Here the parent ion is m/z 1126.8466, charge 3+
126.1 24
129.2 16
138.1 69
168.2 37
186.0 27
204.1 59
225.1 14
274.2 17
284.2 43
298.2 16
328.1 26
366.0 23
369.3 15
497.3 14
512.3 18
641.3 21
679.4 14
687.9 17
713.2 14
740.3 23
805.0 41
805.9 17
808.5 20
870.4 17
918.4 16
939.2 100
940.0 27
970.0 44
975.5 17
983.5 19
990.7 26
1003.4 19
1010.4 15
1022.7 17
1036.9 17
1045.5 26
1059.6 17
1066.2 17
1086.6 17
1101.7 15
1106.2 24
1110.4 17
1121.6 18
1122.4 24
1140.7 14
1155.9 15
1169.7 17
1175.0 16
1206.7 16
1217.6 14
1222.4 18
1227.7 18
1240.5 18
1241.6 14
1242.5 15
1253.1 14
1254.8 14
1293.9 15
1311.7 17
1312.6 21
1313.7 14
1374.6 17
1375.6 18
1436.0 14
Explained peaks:
679.4,y6
808.5,y7 +E
1169.7,y10 +DFV
1240.5,y11 +A
1311.7,y12 +A
805.0,y15^2 +PSL
1003.4,y19^2
225.1,b2 +SH
328.1,b3 +C
512.3,b5 +IA
641.3,b6 +E
740.3,b7 +V
983.5,b9 +EN
1374.6,b12 +DEM[Oxidation]
687.9,b12^2
129.2,y1-H2O
1227.7,b23-H2O^2 or b11
1241.6,y11+i
1375.6,b12+i
Matches:
- SHCIAEVENDEM[Oxidation]PADLPSLAADFVESKDVCK, 98%
Mods: oxidation on M12
Molecular formula: C142H224N36O53S3
Precursor mass error: +2.3 ppm
Explained intensity: 26%
Backbone bonds with an ion: 13 of 30
From protein: Albumin (ALB, P02768)
Protein positions: 311-341
Observed mass: 3377.518 Da
Order not shown by the fragments: S1-H2, I4-A5, E8-N9, D10-M12, P13-L16, P17-L19, D22-V24, S26-K31

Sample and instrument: Organism of origin: Homo sapiens. Sample conditions: material: cerebrospinal fluid. Proteins were proteolysed with trypsin. Mass spectrometer: Orbitrap Fusion Lumos. Fragmentation method: HCD. The fragment scans are low resolution (about ±0.5 m/z).